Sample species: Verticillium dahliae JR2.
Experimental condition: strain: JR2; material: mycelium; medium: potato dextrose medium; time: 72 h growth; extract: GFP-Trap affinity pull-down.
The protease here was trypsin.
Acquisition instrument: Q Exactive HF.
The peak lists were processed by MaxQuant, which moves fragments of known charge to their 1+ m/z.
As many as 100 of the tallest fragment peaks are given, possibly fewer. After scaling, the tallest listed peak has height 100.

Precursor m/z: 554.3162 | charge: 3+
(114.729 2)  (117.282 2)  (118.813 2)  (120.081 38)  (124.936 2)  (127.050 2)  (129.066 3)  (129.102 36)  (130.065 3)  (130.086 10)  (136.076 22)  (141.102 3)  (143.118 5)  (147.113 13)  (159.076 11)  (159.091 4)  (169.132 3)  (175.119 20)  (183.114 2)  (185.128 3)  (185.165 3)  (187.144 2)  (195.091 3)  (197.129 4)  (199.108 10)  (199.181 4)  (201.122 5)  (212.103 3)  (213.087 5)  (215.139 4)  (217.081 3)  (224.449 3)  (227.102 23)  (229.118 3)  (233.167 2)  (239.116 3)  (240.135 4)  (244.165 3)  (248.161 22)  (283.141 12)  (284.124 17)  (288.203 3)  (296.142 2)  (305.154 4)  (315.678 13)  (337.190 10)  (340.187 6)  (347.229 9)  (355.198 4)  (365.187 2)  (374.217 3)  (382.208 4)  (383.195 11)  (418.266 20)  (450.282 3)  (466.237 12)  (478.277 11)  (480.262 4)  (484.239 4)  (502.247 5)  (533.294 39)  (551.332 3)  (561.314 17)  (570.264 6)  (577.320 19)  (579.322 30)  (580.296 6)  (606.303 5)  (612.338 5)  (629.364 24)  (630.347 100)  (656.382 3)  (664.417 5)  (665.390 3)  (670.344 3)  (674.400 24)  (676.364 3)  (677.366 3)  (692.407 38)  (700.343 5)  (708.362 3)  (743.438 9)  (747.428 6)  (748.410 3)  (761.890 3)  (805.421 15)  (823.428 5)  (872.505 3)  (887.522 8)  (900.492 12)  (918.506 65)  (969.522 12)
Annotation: 147.113 -> y1; 248.161 -> y2; 347.229 -> y3; 418.266 -> y4; 533.294 -> y5; 630.347 -> y6; 315.678 -> y6^2+; 743.438 -> y7; 969.522 -> y9; 478.277 -> b5; 579.322 -> b6; 692.407 -> b7; 918.506 -> b9; 129.102 -> y1-H2O; 130.086 -> y1-NH3; 201.122 -> y4-NH3^2+; 612.338 -> y6-H2O; 561.314 -> b6-H2O; 674.400 -> b7-H2O; 900.492 -> b9-H2O; 143.118 -> a2; 450.282 -> a5; 551.332 -> a6; 664.417 -> a7; 187.144 -> int. TL-CO; 197.129 -> int. TL-H2O; 199.108 -> int. PE-CO; 213.087 -> int. PN[Deamidated]; 215.139 -> int. TL; 227.102 -> int. PE; 239.116 -> int. HT; 284.124 -> int. PN[Deamidated]A; 340.187 -> int. LPE; 383.195 -> int. PN[Deamidated]AV; 484.239 -> int. PN[Deamidated]AVT
Suggested sequence: IGLGHTLPELPN[Deamidated]AVTK (almost certain, 99%)
PTMs: deamidation on N12 | Calculated monoisotopic mass: 1659.9196 Da | Mass error: +4.3 ppm | Share of listed intensity explained: 63% | Bonds covered: 10 of 15